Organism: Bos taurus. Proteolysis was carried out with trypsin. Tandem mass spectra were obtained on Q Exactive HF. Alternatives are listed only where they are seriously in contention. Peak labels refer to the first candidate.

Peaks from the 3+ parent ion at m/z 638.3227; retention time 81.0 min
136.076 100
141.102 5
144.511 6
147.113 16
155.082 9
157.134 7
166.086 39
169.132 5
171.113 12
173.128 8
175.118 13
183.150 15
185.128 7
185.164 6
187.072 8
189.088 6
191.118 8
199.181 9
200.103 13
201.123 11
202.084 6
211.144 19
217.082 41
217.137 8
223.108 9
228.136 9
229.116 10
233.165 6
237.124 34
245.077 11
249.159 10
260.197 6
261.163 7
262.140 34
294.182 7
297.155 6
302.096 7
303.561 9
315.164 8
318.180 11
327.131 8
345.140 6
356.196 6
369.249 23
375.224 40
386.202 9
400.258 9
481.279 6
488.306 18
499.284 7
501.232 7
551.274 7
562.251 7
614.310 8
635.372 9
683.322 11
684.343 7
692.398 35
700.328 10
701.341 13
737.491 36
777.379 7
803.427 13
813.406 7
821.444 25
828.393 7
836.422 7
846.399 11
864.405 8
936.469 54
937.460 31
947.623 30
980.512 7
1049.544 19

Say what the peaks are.
imm Y (136.076), y1 (147.113), internal LA-28 (157.134), b2 (171.113), internal SL-28 (173.128), internal LA (185.128), internal AD (187.072), internal SL (201.123), internal GGS (202.084), internal DE-28 (217.082), b3 (228.136), internal LD (229.116), internal DE (245.077), y2 (262.140), b4-18 (297.155), internal DEG (302.096), b4 (315.164), internal GFL (318.180), y3 (375.224), b6-18 (481.279), y4 (488.306), b6 (499.284), b7 (614.310), y5 (635.372), y6 (692.398), b8 (701.341), y7-18 (803.427), y7 (821.444), b9-18 (846.399), b9 (864.405), y8 (936.469), y9 (1049.544)

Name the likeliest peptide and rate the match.
LGGSLADSYLDEGFLLDK
Probability correct: 99%

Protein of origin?
T-complex protein 1 subunit beta (CCT2, Q3ZBH0), residues 205 to 222.

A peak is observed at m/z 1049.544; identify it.
The ion observed at m/z 1049.544 is y9. It represents the last 9 residues (LDEGFLLDK), charge 1+.

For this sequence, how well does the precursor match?
From the calculated m/z, 638.3228, an error of -0.2 ppm follows.